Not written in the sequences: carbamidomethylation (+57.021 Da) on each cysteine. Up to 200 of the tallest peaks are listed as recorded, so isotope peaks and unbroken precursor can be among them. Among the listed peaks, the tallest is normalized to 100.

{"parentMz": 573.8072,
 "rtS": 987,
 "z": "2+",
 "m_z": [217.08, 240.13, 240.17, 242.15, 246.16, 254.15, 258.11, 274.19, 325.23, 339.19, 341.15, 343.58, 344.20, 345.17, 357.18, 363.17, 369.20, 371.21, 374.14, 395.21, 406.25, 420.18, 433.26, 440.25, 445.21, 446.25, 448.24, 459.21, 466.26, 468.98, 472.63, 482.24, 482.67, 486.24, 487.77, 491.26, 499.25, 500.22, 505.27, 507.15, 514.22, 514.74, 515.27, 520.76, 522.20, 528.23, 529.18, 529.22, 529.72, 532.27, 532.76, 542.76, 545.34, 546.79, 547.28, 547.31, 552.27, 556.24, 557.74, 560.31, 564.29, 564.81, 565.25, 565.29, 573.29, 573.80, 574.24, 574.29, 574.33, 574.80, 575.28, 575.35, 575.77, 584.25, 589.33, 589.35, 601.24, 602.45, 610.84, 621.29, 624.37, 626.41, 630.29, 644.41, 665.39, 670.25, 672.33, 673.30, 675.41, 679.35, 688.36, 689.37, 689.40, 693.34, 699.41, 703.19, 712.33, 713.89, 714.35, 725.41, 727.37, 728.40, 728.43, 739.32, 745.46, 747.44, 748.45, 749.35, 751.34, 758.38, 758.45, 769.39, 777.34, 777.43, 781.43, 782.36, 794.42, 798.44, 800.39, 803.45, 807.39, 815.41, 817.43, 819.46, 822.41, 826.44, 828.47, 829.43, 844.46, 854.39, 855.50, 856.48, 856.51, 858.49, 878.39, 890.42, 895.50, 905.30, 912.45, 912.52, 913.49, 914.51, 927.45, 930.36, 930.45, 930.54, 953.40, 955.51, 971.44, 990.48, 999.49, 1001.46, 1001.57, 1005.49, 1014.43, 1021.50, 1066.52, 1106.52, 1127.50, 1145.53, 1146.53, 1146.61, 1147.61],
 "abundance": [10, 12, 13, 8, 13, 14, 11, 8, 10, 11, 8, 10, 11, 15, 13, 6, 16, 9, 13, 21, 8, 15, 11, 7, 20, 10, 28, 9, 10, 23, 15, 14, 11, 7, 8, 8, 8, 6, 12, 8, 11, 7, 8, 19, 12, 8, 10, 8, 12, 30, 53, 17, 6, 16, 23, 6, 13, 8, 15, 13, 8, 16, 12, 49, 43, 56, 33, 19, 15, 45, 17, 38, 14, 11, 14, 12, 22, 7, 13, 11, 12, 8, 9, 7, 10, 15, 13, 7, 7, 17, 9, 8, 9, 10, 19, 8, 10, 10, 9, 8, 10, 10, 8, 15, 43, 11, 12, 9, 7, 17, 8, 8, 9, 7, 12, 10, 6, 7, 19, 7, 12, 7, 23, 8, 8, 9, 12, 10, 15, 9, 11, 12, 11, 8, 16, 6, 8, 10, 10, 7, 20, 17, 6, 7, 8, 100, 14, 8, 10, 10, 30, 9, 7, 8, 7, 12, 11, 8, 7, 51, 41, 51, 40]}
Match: unassigned

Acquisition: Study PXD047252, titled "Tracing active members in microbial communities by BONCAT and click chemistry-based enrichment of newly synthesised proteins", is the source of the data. Species in the dataset: Saccharomyces cerevisiae and Escherichia coli str. K-12 substr. W3110. Conditions of this sample: extract: newly synthesised protein eluate (amino acid-blocked streptavidin beads). Peptides were produced with trypsin as the protease. The measurements were made on Bruker Daltonics timsTOF series.